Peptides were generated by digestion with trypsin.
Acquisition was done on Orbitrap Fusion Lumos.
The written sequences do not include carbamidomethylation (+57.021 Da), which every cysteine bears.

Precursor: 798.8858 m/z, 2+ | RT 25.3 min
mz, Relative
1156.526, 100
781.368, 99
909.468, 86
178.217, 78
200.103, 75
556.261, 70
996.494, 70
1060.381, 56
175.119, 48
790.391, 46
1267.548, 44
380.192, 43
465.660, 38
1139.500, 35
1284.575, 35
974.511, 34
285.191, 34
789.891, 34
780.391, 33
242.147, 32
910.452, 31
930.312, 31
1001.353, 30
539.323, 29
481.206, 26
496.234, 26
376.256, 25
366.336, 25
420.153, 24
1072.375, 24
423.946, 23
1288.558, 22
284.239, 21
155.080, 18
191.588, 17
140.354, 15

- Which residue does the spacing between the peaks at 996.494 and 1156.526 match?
  They sit 160.032 apart, and that matches cysteine (C) with carbamidomethylation (residue mass 160.031).

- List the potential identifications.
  {"AGALQCSPSDAYTKK": 0.99}

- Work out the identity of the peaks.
  200.103 b3, 242.147 GAL internal, 376.256 y3, 539.323 y4, 789.891 p-H2O^2, 790.391 p-H2O^2+i, 909.468 y8, 996.494 y9, 1139.500 y10-NH3, 1156.526 y10, 1267.548 y11-NH3, 1284.575 y11

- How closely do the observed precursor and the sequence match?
  A theoretical m/z of 798.8880 puts the error at -2.7 ppm.

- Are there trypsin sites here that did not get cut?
  Number missed: 1, directly after K14.